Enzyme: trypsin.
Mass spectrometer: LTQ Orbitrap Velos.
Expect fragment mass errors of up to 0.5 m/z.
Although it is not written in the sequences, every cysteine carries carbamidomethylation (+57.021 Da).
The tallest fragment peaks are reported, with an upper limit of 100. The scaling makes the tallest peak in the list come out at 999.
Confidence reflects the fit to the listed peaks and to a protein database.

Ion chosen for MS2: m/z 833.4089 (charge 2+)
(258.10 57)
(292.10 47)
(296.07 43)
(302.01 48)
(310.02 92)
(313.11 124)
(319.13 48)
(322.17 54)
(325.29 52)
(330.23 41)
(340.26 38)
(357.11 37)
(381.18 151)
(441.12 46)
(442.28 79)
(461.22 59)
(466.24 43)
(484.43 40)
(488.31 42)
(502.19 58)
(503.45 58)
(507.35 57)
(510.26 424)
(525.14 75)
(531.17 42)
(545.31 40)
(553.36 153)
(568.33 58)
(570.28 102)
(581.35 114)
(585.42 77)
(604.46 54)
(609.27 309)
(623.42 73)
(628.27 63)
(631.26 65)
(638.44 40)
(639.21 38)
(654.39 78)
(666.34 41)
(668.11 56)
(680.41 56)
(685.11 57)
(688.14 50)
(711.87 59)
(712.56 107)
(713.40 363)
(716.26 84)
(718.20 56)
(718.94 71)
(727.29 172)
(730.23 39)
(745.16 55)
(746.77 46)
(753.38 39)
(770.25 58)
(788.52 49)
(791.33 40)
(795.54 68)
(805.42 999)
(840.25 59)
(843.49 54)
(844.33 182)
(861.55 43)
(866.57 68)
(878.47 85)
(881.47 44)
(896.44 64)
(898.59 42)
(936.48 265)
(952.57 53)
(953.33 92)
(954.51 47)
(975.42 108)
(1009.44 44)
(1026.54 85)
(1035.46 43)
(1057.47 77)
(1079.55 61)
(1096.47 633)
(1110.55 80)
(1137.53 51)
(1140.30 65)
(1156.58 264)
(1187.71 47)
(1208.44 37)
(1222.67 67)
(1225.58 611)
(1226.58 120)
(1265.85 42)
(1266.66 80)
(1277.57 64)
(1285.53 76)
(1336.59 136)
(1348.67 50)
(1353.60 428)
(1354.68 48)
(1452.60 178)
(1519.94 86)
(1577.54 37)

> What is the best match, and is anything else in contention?
VNVQECMPVVEAYK - 0.99

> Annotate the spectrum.
292.10 → y2-H2O
296.07 → b3-NH3
310.02 → y2
313.11 → b3
381.18 → y3
510.26 → y4
553.36 → b5-NH3
570.28 → b5
609.27 → y5
713.40 → b6-NH3
727.29 → y12^2
730.23 → b6
805.42 → y7
844.33 → b7-NH3
936.48 → y8
1057.47 → b9
1079.55 → y9-NH3
1096.47 → y9
1156.58 → b10
1225.58 → y10
1226.58 → y10 iso1
1285.53 → b11
1336.59 → y11-NH3
1353.60 → y11
1354.68 → y11 iso1
1452.60 → y12

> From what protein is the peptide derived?
adenylate kinase (CGC20_9500, A0A3S5H5D7), residues 161 to 174.

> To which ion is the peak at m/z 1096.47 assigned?
At m/z 1096.47 the ion is y9, which denotes the last 9 residues (CMPVVEAYK), charge 1+.